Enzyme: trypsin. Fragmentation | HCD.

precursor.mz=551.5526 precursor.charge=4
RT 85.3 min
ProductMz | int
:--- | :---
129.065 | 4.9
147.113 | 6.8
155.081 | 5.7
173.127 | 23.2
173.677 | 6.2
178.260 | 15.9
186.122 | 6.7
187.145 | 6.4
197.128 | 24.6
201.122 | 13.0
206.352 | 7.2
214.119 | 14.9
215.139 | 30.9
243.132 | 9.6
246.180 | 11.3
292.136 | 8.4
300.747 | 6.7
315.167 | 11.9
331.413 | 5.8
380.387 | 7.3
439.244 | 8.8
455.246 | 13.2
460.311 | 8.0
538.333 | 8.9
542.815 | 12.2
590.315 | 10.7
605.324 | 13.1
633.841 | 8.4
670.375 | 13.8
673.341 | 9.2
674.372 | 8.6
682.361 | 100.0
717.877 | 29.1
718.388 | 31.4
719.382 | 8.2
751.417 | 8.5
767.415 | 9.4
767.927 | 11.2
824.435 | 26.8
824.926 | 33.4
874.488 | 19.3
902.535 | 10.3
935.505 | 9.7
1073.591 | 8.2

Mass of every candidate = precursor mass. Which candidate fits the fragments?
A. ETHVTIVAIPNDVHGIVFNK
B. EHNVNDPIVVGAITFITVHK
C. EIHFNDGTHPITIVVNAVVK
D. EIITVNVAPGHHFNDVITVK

D

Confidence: 99%
Fragment matches: y1 147.113, y2 246.180, y4 460.311, y8 935.505, y10 2+ 605.324, y11 2+ 633.841, y12 2+ 682.361, y12 3+ 455.246, y13 2+ 717.877, y14 2+ 767.415, y15 2+ 824.435, b2 243.132, b6 670.375, y12-H2O 2+ 673.341, b5-H2O 538.333, a2 215.139, PG internal 155.081, TV-CO internal 173.127, VN-CO internal 186.122, TV internal 201.122, VN internal 214.119, TVN internal 315.167